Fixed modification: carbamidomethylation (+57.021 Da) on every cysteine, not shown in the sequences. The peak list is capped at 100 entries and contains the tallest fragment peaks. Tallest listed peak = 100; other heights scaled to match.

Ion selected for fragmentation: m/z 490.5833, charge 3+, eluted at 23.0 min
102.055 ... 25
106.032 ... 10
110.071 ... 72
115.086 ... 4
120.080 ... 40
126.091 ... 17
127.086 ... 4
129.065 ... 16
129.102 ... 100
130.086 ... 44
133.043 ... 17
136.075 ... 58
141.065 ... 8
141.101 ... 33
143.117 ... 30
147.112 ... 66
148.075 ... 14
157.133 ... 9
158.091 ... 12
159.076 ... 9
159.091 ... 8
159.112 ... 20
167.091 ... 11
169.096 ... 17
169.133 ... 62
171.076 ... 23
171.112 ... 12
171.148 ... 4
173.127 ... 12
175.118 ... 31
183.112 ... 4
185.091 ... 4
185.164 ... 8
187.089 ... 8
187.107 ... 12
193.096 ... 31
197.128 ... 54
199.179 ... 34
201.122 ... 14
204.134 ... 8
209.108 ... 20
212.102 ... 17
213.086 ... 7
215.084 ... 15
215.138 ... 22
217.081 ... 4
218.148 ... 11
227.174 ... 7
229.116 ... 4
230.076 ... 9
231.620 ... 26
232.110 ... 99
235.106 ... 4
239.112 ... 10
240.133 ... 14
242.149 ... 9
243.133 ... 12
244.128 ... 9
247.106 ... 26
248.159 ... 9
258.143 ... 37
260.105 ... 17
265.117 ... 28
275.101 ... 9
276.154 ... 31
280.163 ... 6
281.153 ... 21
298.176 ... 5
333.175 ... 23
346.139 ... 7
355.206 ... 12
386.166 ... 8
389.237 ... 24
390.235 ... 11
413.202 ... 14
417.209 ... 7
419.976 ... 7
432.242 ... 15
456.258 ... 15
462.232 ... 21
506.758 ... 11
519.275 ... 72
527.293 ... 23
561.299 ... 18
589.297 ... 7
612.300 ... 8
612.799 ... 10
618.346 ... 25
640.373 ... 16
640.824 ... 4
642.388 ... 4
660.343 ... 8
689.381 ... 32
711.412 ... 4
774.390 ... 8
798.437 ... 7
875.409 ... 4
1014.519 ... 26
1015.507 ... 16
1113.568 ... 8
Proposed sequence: CVPVTDSALATHAK (high)
Modifications: only the fixed ones
Molecular formula: C62H104N18O21S
Precursor mass error: -4.3 ppm
Backbone bonds with an ion: 11 of 13
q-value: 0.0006
From protein: Glucosamine/galactosamine-6-phosphate isomerase domain-containing protein (PTTT1_LOCUS21313, A0A8J9T526)
Location: 1-14
Precursor neutral mass: 1468.728 Da
Order taken from the database: C1-V2, T5-D6
Explained peaks: 147.112 y1, 218.148 y2, 355.206 y3, 456.258 y4, 527.293 y5, 640.373 y6, 711.412 y7, 798.437 y8, 1014.519 y10, 1113.568 y11, 260.105 b2, 129.102 y1-H2O, 130.086 y1-NH3, 201.122 y2-NH3, 133.043 a1, 232.110 a2, 280.163 PVT-H2O internal, 298.176 PVT internal, 413.202 PVTD internal, 110.071 immonium H

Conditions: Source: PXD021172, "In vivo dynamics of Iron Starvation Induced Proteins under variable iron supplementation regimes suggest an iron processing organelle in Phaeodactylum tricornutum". The sample was obtained from Phaeodactylum tricornutum. Sample details: material: cells. The proteins underwent trypsin digestion. MS instrument: Q Exactive Plus.